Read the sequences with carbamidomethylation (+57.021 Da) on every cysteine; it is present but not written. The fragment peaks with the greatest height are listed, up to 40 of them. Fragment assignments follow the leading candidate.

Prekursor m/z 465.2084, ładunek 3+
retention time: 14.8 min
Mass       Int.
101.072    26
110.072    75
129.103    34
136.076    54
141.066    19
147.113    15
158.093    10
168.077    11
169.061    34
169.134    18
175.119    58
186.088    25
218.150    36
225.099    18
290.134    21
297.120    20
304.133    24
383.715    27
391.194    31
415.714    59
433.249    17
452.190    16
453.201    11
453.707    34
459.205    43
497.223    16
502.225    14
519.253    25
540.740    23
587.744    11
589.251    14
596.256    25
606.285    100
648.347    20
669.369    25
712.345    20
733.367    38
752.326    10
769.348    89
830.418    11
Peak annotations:
175.119 → y1 +R
391.194 → y3 +TD
519.253 → y4 +Q
606.285 → y5 +S
769.348 → y6 +Y
453.707 → y7^2 +H
497.223 → y8^2 +S
540.740 → y9^2 +S
186.088 → b2 +QG
502.225 → y4-NH3
752.326 → y6-NH3
596.256 → y10-NH3^2
168.077 → b2-H2O
169.061 → b2-NH3
297.120 → b3-NH3
304.133 → b6-H2O^2
101.072 → a1
158.093 → a2
459.205 → prec-H2O^3
225.099 → internal-SH
110.072 → imm H
136.076 → imm Y
Interpretation: QGQSSHYSQTDR
Match confidence: 0.99
Other possibilities: nothing close
Calculated monoisotopic mass: 1392.6018 Da
Explained intensity: 65%
Backbone bonds with an ion: 9 of 11
Protein: Repetin (RPTN, Q6XPR3)
Protein positions: 313-324
Protein's organism: Homo sapiens

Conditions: Sample origin: Homo sapiens. Sample conditions: material: stimulated saliva; extract: LysC and trypsin digest; method: nano-LC C18 reversed phase, Q Exactive HF, top12 DDA HCD. Proteolytic enzyme: trypsin. Fragmented by HCD.